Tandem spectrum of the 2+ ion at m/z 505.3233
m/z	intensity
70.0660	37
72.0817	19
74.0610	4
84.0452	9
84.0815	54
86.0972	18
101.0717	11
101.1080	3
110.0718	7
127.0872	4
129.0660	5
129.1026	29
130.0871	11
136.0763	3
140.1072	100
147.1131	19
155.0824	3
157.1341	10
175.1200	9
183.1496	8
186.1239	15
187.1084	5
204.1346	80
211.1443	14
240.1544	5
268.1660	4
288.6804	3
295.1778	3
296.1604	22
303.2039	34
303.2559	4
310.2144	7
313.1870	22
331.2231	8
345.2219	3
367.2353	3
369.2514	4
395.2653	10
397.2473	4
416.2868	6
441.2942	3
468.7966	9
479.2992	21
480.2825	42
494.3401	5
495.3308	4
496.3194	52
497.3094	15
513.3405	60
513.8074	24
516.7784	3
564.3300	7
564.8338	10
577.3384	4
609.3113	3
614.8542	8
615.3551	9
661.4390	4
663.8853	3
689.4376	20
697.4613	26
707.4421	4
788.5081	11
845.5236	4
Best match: QK(prop)K(prop)PLVGK - strong, 90%
Formula: C47H84N12O12
Theoretical neutral mass: 1008.6332 Da
Share of listed intensity explained: 73%
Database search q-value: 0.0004
Taxon: Homo sapiens
Precursor neutral mass: 1008.632 Da
Annotated peaks:
147.1131 → y1
204.1346 → y2
303.2039 → y3
416.2868 → y4
513.3405 → y5
697.4613 → y6
441.2942 → y7²⁺
313.1870 → b2
497.3094 → b3
707.4421 → b5
129.1026 → y1-H2O
130.0871 → y1-NH3
186.1239 → y2-H2O
187.1084 → y2-NH3
295.1778 → b2-H2O
296.1604 → b2-NH3
479.2992 → b3-H2O
480.2825 → b3-NH3
577.3384 → b4-NH3
288.6804 → b4-H2O²⁺
689.4376 → b5-H2O
345.2219 → b5-H2O²⁺
788.5081 → b6-H2O
845.5236 → b7-H2O
101.0717 → a1
496.3194 → prec-H2O²⁺
183.1496 → internal-PL-CO
211.1443 → internal-PL
310.2144 → internal-PLV
367.2353 → internal-PLVG
369.2514 → internal-K(prop)K(prop)
395.2653 → internal-K(prop)PL
70.0660 → P immonium
72.0817 → V immonium
84.0452 → Q-NH3 immonium
84.0815 → K-NH3 immonium
86.0972 → L/I immonium
101.1080 → K immonium

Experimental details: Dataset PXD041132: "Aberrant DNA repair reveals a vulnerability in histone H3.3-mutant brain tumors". The sample was sourced from Homo sapiens. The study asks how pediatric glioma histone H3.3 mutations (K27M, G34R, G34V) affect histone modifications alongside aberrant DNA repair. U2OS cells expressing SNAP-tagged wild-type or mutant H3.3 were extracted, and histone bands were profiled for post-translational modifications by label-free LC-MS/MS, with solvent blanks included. Recorded for this sample: strain: U2OS; material: cells (histone gel bands from total extract). Digestion: trypsin. Note that the data were acquired on Q Exactive HF with HCD fragmentation.